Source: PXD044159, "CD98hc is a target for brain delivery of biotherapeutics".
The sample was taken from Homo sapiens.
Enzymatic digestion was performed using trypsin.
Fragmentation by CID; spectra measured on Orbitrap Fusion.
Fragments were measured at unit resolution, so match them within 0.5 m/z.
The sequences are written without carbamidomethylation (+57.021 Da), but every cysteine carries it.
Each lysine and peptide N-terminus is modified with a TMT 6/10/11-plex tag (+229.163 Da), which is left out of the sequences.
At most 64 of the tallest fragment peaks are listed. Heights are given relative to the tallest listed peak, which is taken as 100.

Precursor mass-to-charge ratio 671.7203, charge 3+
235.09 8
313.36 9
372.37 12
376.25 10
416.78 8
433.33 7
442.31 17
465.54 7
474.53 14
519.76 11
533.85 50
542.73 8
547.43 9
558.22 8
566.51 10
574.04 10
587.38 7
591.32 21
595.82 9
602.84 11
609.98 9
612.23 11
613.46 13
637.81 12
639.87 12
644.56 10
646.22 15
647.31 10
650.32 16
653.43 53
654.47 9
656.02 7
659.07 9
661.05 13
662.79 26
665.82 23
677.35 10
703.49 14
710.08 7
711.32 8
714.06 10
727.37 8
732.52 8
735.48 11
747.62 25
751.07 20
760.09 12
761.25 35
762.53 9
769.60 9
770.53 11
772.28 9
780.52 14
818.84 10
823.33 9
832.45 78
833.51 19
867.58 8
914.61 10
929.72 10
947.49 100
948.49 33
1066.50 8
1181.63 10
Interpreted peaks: 474.53 (y8(2+)), 533.85 (b8(2+)), 542.73 (y9(2+)), 547.43 (b3), 591.32 (y10(2+)), 656.02 (b10(2+)), 665.82 (p-H2O(3+)), 703.49 (y6), 761.25 (b5), 769.60 (b12(2+)), 818.84 (y15(2+)), 832.45 (b6), 833.51 (b6 M+1), 867.58 (b14-H2O(2+)), 947.49 (y8), 948.49 (y8 M+1), 1181.63 (y10)
Likeliest peptide: FGLTLAPHPFNITISR 99%
Mods: only the fixed ones
Molecular formula: C92[13C]4H150N23[15N]O23
Calculated mass: 2012.1410 Da
Precursor error: -1.0 ppm
Share of listed intensity explained: 44%
Bond coverage: 8 of 15
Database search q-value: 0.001